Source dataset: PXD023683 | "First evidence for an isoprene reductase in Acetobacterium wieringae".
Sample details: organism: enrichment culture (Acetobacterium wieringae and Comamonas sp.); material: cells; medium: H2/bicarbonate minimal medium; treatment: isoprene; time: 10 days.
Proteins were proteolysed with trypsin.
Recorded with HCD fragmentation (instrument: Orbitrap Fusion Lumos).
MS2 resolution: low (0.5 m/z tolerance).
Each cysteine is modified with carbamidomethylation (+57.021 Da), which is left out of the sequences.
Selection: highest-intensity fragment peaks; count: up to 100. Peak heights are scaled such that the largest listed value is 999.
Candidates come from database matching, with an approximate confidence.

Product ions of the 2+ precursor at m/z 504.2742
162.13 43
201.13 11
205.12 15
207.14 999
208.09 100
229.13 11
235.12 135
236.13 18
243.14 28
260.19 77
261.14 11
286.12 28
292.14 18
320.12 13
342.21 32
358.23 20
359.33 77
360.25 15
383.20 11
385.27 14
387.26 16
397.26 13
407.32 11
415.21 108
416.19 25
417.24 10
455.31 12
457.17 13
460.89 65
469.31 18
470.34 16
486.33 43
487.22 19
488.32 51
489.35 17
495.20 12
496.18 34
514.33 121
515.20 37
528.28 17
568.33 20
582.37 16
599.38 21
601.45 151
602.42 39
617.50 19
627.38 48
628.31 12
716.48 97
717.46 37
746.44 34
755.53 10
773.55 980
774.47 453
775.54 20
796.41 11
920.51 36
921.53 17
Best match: SFGDLEVLK (confidence 0.99)
Precursor error: +0.3 ppm
Matched intensity: 76%
Cleavages seen: 7 of 8
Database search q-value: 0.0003
Stretches of unproven order: L8-K9
Peaks accounted for: 260.19 = y2, 359.33 = y3, 488.32 = y4, 601.45 = y5, 716.48 = y6, 773.55 = y7, 920.51 = y8, 460.89 = y8++, 235.12 = b2, 243.14 = y2-NH3, 342.21 = y3-NH3, 207.14 = a2, 360.25 = y3 M+1, 489.35 = y4 M+1, 602.42 = y5 M+1, 717.46 = y6 M+1, 774.47 = y7 M+1, 921.53 = y8 M+1